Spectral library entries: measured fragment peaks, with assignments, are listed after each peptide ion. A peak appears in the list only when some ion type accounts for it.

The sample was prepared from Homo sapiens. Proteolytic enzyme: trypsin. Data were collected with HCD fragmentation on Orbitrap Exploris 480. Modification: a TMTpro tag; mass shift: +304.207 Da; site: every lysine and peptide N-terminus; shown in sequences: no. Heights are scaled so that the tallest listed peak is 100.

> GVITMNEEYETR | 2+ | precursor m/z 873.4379
-----
112.0870 19 (imm R-NH3);
136.0760 37 (imm Y);
158.0926 22 (y1-NH3);
175.1191 100 (y1);
226.0824 8 (NE-H2O internal);
244.0930 18 (NE internal);
259.1400 22 (y2-NH3);
276.1668 94 (y2);
305.2147 34 (intact tag);
347.1384 9 (TMN internal);
362.2362 32 (b1);
373.1362 11 (NEE internal);
405.2103 8 (y3);
433.3095 22 (a2);
461.3041 53 (b2);
476.1794 11 (TMNE internal);
546.3925 8 (a3);
568.2715 38 (y4);
574.3885 45 (b3);
675.4357 30 (b4);
697.3151 32 (y5);
806.4749 12 (b5);
920.5195 13 (b6);
923.3755 10 (y7-NH3);
940.4043 8 (y7);
1049.5640 11 (b7);
1071.4437 9 (y8);
1172.4913 18 (y9);
1178.6086 8 (b8);
1285.5782 19 (y10);
1384.6449 11 (y11)
-----
Probability correct: 99%